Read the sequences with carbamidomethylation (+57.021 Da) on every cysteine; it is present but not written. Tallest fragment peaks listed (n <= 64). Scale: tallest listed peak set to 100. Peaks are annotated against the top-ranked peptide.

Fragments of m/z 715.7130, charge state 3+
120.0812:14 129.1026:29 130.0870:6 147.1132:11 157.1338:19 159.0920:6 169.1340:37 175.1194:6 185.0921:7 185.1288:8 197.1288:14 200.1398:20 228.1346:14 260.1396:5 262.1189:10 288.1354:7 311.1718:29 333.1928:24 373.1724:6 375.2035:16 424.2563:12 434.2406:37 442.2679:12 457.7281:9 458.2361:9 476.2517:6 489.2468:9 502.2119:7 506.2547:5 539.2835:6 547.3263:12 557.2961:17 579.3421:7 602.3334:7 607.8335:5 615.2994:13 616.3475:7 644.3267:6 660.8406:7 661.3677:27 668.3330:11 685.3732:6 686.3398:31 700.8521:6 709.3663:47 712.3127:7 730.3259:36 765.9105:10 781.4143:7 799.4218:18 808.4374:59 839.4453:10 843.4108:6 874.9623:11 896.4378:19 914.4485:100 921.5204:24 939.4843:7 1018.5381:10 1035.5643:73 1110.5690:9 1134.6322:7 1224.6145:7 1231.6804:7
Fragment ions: immonium F (120.0812), y1-H2O (129.1026), y1-NH3 (130.0870), y1 (147.1132), a2 (157.1338), immonium W (159.0920), int(PV-CO) (169.1340), b2 (185.1288), int(PV) (197.1288), int(NL-CO) (200.1398), int(NL) (228.1346), int(TW-CO) (260.1396), int(FN) (262.1189), int(TW) (288.1354), int(PVN) (311.1718), y2 (333.1928), int(KED) (373.1724), int(NLF) (375.2035), b4-H2O (424.2563), y3 (434.2406), b4 (442.2679), b8²⁺ (457.7281), int(FNIT) (476.2517), int(NLFN) (489.2468), int(KEDE) (502.2119), b9²⁺ (506.2547), b5-H2O (539.2835), y4 (547.3263), b5 (557.2961), y10-NH3²⁺ (607.8335), y10²⁺ (616.3475), b12-NH3²⁺ (660.8406), y5 (661.3677), b6-H2O (668.3330), int(PVNLFN) (685.3732), b6 (686.3398), b7-H2O (781.4143), b7 (799.4218), y6 (808.4374), b8-H2O (896.4378), b8 (914.4485), y7 (921.5204), y8-NH3 (1018.5381), y8 (1035.5643), b10 (1110.5690), y9 (1134.6322), b11 (1224.6145), y10 (1231.6804)
Interpretation: ALKEDELDPVNLFNITWK, 0.99
Theoretical neutral mass: 2144.1154 Da
Mass error: +0.8 ppm
Backbone bonds with an ion: 15 of 17
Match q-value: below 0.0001
Protein match: Pyridoxal-5'-phosphate-dependent enzyme, beta subunit (Moth_2000, Q2RGZ3)
Position in protein: 31-48
Protein's organism: Moorella thermoacetica
Residues whose order the peaks leave open: A1-L2, K3-E4

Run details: The sample was taken from Moorella thermoacetica ATCC 39073. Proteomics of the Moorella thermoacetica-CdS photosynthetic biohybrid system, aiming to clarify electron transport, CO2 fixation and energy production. Experimental condition: strain: ATCC 39073. Protease for the digest: trypsin. Fragment spectra were generated by HCD and measured on Orbitrap Fusion Lumos.